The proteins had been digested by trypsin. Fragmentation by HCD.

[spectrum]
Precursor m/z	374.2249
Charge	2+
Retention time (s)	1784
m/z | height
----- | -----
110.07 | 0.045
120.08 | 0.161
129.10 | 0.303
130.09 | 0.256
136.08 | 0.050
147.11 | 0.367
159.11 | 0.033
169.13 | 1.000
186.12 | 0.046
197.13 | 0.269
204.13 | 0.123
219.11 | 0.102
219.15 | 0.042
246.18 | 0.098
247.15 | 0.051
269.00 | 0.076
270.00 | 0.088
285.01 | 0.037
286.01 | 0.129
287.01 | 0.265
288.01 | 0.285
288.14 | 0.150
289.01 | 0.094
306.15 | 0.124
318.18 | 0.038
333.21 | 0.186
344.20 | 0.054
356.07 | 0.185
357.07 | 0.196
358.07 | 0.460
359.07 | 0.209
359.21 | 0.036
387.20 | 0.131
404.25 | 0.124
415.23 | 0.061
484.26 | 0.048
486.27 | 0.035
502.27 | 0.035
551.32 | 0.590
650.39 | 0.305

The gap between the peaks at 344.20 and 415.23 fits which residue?
The step is 71.03; alanine (A) has residue mass 71.04 and matches it.

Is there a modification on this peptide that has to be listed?
Modifications to report: none.

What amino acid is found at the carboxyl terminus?
That is lysine (K).

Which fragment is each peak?
147.11 y1 +K | 246.18 y2 +V | 333.21 y3 +S | 404.25 y4 +A | 551.32 y5 +F | 650.39 y6 +V | 197.13 b2 +PV | 344.20 b3 +F | 415.23 b4 +A | 502.27 b5 +S | 129.10 y1-H2O | 130.09 y1-NH3 | 484.26 b5-H2O | 169.13 a2 | 219.11 FA internal | 219.15 VF-CO internal | 247.15 VF internal | 288.14 FAS-H2O internal | 306.15 FAS internal | 318.18 VFA internal | 120.08 imm(F)

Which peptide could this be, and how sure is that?
PVFASVK
Certainty: high

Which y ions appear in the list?
y1, y2, y3, y4, y5 and y6.